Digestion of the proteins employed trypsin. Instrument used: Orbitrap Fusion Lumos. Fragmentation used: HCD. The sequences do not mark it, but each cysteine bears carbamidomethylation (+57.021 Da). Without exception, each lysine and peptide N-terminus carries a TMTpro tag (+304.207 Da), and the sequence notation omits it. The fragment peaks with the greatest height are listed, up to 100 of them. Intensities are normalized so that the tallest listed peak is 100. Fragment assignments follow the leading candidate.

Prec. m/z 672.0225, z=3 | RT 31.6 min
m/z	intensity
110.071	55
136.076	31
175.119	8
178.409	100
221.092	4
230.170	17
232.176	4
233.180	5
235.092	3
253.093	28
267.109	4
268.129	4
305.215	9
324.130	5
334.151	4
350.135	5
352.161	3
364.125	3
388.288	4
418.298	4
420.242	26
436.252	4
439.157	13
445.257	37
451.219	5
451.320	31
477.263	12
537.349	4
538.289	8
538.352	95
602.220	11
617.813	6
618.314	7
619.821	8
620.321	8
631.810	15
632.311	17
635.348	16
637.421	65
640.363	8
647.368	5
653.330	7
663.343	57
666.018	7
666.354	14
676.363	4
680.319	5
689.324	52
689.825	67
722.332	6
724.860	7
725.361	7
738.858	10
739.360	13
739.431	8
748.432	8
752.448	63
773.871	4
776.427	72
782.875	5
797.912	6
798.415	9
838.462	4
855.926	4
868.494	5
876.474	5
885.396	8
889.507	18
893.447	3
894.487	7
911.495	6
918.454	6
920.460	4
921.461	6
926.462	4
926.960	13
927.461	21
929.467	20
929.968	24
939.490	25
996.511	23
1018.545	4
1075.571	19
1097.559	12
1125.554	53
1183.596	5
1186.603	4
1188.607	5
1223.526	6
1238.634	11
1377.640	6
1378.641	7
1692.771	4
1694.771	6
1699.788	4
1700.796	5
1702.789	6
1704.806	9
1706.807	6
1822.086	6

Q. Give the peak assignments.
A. 538.352 y2, 776.427 b4, 689.825 b9(2+)+i, 637.421 y3, 752.448 y4, 663.343 b3, 110.071 H immonium, 1125.554 b7, 689.324 b9(2+), 445.257 y5(2+), 451.320 y1, 136.076 Y immonium, 253.093 int HD, 420.242 b1, 939.490 b5, 996.511 b6, 1075.571 y7, 889.507 y5, 632.311 b8(2+)+i, 635.348 a3, 631.810 b8(2+), 666.354 precursor-17(3+), 439.157 int GEHD, 739.360 b10(2+)+i, 477.263 b2, 1097.559 a7, 1238.634 y8, 738.858 b10(2+), 798.415 y11(2+)+i, 305.215 cleaved tag, 620.321 y8(2+)+i, 748.432 a4, 619.821 y8(2+), 538.289 y7(2+), 666.018 precursor-18(3+), 1378.641 b9+i, 797.912 y11(2+), 911.495 a5, 1377.640 b9, 350.135 int YGE, 680.319 b9-18(2+), 324.130 int GEH, 676.363 y9(2+), 221.092 int YG, 267.109 int EH, 436.252 y5-18(2+), 1018.545 y6, 352.161 int HDV

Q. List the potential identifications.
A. DGWLYGEHDVSK
ID confidence: firm, 99%
Competing matches: n/a

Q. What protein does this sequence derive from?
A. BAR/IMD domain-containing adapter protein 2-like 1 (BAIAP2L1, Q9UHR4), residues 376 to 387.

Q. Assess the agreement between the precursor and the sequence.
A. The theoretical value, m/z 672.0224, yields a relative error of +0.2 ppm.

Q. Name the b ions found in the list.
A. b1, b2, b3, b4, b5, b6, b7, b8, b9 and b10.

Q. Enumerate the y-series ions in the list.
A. y1, y2, y3, y4, y5, y6, y7, y8, y9 and y11.